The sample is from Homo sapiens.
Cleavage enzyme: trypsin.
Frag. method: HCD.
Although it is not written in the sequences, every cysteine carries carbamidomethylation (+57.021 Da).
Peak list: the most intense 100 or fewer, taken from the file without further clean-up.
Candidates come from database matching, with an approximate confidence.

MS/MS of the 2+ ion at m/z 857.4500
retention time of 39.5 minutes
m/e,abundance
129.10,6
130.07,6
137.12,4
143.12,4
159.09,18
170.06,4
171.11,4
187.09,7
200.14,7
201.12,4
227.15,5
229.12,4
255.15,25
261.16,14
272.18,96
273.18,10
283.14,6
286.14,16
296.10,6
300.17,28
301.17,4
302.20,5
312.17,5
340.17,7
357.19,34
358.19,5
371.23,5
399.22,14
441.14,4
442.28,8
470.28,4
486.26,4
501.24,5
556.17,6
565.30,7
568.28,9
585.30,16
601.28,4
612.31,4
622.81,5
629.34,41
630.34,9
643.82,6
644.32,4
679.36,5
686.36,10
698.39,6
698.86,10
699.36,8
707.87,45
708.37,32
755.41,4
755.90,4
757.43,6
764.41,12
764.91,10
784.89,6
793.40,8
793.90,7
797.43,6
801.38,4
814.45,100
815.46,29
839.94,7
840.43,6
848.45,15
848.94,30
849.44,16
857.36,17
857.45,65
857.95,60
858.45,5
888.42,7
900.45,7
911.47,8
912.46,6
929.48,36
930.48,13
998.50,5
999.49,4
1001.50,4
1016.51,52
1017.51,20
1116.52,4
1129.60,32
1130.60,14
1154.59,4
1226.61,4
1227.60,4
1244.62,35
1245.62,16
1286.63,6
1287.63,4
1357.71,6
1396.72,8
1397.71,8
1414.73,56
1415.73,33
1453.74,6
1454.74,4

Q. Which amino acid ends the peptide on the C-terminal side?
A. K, that is, lysine.

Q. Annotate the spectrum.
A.
| m/z | ion |
|---|---|
| 261.16 | y2 +NK |
| 629.34 | y5 +PRD |
| 757.43 | y6 +K |
| 814.45 | y7 +G |
| 929.48 | y8 +N[+0.9840] |
| 1016.51 | y9 +S |
| 1129.60 | y10 +L |
| 565.30 | y10^2 |
| 1244.62 | y11 +D |
| 622.81 | y11^2 |
| 1357.71 | y12 +L |
| 679.36 | y12^2 |
| 1414.73 | y13 +G |
| 707.87 | y13^2 |
| 764.41 | y14^2 +I |
| 300.17 | b2 +WI |
| 357.19 | b3 +G |
| 470.28 | b4 +L |
| 585.30 | b5 +D |
| 698.39 | b6 +L |
| 900.45 | b8 +SN[+0.9840] |
| 1453.74 | b13 |
| 129.10 | y1-H2O |
| 612.31 | y5-NH3 |
| 797.43 | y7-NH3 |
| 911.47 | y8-H2O |
| 912.46 | y8-NH3 |
| 998.50 | y9-H2O |
| 999.49 | y9-NH3 |
| 1226.61 | y11-H2O |
| 1396.72 | y13-H2O |
| 1397.71 | y13-NH3 |
| 698.86 | y13-H2O^2 |
| 755.41 | y14-H2O^2 |
| 272.18 | a2 |
| 442.28 | a4 |
| 848.45 | precursor-H2O^2 |
| 848.94 | precursor-NH3^2 |
| 857.45 | precursor^2 |
| 143.12 | IG-CO internal |
| 171.11 | IG internal |
| 201.12 | LS internal |
| 229.12 | LD internal |
| 286.14 | GLD internal |
| 399.22 | IGLD internal |
| 159.09 | Imm-W |
| 273.18 | a2 iso1 |
| 301.17 | b2 iso1 |
| 358.19 | b3 iso1 |
| 630.34 | y5 iso1 |
| 699.36 | y13-H2O^2 iso1 |
| 708.37 | y13^2 iso1 |
| 755.90 | y14-H2O^2 iso1 |
| 764.91 | y14^2 iso1 |
| 815.46 | y7 iso1 |
| 849.44 | precursor-NH3^2 iso1 |
| 857.95 | precursor^2 iso1 |
| 858.45 | precursor^2 iso2 |
| 930.48 | y8 iso1 |
| 1017.51 | y9 iso1 |
| 1130.60 | y10 iso1 |
| 1227.60 | y11-H2O iso1 |
| 1245.62 | y11 iso1 |
| 1415.73 | y13 iso1 |
| 1454.74 | b13 iso1 |

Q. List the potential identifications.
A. WIGLDLSN[+0.9840]GKPRDNK
Confidence in the match: confident
Alternatives: none in contention